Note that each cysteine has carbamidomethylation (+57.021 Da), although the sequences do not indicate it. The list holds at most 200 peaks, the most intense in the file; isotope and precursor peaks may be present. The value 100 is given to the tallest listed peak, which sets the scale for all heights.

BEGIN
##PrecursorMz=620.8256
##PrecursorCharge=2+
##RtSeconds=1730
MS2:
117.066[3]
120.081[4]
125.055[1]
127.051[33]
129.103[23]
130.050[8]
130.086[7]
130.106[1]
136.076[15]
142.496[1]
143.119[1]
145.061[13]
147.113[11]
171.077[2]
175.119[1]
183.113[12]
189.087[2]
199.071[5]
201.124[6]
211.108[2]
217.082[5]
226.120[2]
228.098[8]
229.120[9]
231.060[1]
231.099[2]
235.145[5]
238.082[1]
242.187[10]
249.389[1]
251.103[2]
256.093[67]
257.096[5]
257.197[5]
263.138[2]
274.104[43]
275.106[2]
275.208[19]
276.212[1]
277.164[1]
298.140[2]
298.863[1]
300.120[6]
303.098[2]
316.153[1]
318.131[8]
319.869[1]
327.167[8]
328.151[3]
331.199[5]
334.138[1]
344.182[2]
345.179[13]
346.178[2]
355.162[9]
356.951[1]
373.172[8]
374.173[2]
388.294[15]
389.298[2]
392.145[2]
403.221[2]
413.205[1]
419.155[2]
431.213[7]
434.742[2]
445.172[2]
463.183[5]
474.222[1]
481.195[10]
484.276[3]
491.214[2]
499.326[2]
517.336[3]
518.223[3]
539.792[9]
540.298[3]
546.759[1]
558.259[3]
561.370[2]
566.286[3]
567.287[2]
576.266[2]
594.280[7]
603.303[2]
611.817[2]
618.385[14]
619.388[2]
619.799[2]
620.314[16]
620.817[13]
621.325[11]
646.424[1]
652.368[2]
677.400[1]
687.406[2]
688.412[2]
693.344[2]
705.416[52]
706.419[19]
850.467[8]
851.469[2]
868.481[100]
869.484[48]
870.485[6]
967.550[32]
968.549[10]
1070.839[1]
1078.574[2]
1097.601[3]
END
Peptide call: GSEVYSTEIKK
Confidence: 0.99
Also possible: none close
Monoisotopic mass: 1239.6347 Da
Precursor mass error: +1.6 ppm
Explained intensity: 82%
Bonds covered: 9 of 10
From protein: RuvB-like 1 (RUVBL1, Q9Y265)
Residues: 98-108
Order not fixed by the main ion series: G1-S2
Identified fragments:
- 868.481: y7
- 256.093: b3-18
- 705.416: y6
- 869.484: y7 M+1
- 274.104: b3
- 127.051: b2-18
- 967.550: y8
- 129.103: y1-18
- 275.208: y2
- 706.419: y6 M+1
- 136.076: immonium Y
- 388.294: y3
- 618.385: y5
- 345.179: a4
- 145.061: b2
- 147.113: y1
- 242.187: int(IK)
- 968.549: y8 M+1
- 481.195: int(YSTE)
- 229.120: int(EV)
- 355.162: b4-18
- 539.792: y9-18(2+)
- 318.131: int(STE)
- 850.467: y7-18
- 373.172: b4
- 431.213: int(STEI)
- 130.086: y1-17
- 870.485: y7 M+2
- 300.120: int(STE-18)
- 201.124: int(EV-28)
- 257.197: y2-18
- 257.096: b3-18 M+1
- 199.071: int(SE-18)
- 217.082: int(SE)
- 235.145: int(VY-28)
- 517.336: y4
- 518.223: b5-18
- 540.298: y9-18(2+) M+1
- 117.066: a2
- 484.276: y8(2+)
- 344.182: int(TEI)
- 374.173: b4 M+1
- 231.099: int(TE)
- 389.298: y3 M+1
- 275.106: b3 M+1
- 619.388: y5 M+1
- 434.742: y7(2+)
- 263.138: int(VY)
- 611.817: precursor-18(2+)
- 346.178: a4 M+1
- 189.087: int(ST)
- 851.469: y7-18 M+1
- 1078.574: y9-18
- 687.406: y6-18
- 171.077: int(ST-18)
- 251.103: int(YS)
- 298.140: int(SEV-18)
- 211.108: int(EV-18)
- 688.412: y6-18 M+1
- 499.326: y4-18
- 316.153: int(SEV)
- 276.212: y2 M+1
- 130.106: y1-18 M+1

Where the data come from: The analysed material came from Homo sapiens. Acquired with HCD fragmentation.